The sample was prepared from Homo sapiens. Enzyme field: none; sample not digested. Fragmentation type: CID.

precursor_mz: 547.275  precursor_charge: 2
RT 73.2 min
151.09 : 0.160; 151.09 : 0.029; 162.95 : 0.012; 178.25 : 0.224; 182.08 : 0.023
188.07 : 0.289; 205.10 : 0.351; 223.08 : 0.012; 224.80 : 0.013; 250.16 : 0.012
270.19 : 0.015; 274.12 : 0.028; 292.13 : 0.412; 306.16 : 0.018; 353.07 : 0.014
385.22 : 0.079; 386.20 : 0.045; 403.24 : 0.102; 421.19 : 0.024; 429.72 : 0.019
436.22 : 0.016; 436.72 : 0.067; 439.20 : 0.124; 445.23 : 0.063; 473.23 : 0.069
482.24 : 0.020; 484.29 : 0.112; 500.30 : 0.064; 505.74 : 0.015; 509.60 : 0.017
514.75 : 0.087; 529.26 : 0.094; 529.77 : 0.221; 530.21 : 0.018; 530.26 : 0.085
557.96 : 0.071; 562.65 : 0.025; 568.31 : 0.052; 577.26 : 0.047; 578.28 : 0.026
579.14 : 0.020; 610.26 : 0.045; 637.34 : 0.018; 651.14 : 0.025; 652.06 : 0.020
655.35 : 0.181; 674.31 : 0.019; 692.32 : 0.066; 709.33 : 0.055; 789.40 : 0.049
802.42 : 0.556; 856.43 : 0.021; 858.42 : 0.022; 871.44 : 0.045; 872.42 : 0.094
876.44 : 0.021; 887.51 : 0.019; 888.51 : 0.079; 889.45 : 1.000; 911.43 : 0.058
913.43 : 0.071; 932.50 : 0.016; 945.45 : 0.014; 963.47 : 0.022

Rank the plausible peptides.
RLDVGNFSW
Confidence: very strong, 99%
Runners-up: none found

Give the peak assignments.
{"205.10": "y1", "292.13": "y2", "439.20": "y3", "610.26": "y5", "709.33": "y6", "270.19": "b2", "385.22": "b3", "484.29": "b4", "655.35": "b6", "802.42": "b7", "889.45": "b8", "445.23": "b8++", "274.12": "y2-H2O", "421.19": "y3-H2O", "637.34": "b6-H2O", "871.44": "b8-H2O", "872.42": "b8-NH3", "436.22": "b8-H2O++", "436.72": "b8-NH3++"}